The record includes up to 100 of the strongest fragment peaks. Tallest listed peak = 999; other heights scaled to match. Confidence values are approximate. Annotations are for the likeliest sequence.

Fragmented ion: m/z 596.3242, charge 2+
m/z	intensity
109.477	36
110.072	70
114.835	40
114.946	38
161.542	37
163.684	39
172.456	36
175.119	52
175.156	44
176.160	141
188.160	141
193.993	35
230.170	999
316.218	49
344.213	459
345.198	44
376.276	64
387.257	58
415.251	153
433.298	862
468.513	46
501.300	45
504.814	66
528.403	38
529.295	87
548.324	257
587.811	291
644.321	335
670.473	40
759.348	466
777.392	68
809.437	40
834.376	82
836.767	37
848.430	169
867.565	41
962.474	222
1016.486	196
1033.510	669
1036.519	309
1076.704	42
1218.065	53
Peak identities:
* 376.276 = y1 +K[+229.1629]
* 433.298 = y2 +G
* 548.324 = y3 +D
* 777.392 = y5 +ND
* 848.430 = y6 +A
* 344.213 = b1 +[+229.1629]-N
* 415.251 = b2 +A
* 529.295 = b3 +N
* 644.321 = b4 +D
* 759.348 = b5 +D
* 316.218 = a1
* 387.257 = a2
* 501.300 = a3
* 587.811 = prec-NH3++
* 230.170 = intact tag
Rank 1: [+229.1629]-NANDDGK[+229.1629], 0.99
Modifications: a TMT 6/10/11-plex tag on the N-terminus and a TMT 6/10/11-plex tag on K7; Precursor mass error: +3.5 ppm; Explained intensity: 62%; Bonds covered: 6 of 6; Protein match: Probable ATP-dependent RNA helicase DDX59 (DDX59, Q5T1V6); Order not shown by the fragments: none

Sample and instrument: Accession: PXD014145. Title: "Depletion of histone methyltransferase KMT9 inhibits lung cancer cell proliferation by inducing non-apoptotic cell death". The sample is from Homo sapiens. Recorded for this sample: strain: A549; material: cells; time: 3 days after transfection; medium: DMEM with 10% fetal calf serum; mixed conditions: siControl and siKMT9alpha knock-down, 4 replicates each. The proteins underwent trypsin digestion. How were the spectra acquired? On Q Exactive, using HCD.